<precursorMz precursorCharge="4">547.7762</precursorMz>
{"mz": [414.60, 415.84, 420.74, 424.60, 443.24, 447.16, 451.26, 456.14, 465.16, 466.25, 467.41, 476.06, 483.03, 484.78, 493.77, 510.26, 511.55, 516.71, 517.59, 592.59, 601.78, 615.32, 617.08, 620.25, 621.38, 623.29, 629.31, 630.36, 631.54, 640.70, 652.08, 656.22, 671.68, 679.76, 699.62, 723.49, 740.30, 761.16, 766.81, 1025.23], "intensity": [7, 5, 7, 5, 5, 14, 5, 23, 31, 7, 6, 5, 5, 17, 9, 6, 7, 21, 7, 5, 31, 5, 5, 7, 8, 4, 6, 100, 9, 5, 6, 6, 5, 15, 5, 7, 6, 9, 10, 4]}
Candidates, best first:
* FHQDQSSVGGLTAEDIEKAR	90%
PTMs: none; Elemental formula: C92H146N28O34; Cleavages seen: 6 of 19; Source protein: Atypical kinase COQ8A, mitochondrial (Coq8a, Q60936); Protein positions: 160-179; Organism: Mus musculus; Neutral mass: 2187.076 Da; Cleavage: one end was not made by the enzyme
Labelled peaks:
| m/z | ion |
|---|---|
| 630.36 | y12++ |
| 465.16 | b8++ |
| 601.78 | y11++ |
| 516.71 | y9++ |
| 484.78 | b9-H2O++ |
| 679.76 | y13++ |
| 766.81 | y15++ |
| 493.77 | b9++ |
| 723.49 | y14++ |
| 510.26 | b4-H2O |
| 656.22 | b5 |

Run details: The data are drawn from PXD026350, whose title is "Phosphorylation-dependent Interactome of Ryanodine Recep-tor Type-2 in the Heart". Material from Mus musculus was analysed. Sample details: material: heart ventricle lysate. Cleaved with trypsin. Spectra were acquired by CID fragmentation; the instrument was LTQ Orbitrap Discovery. MS2 resolution: low (0.5 m/z tolerance).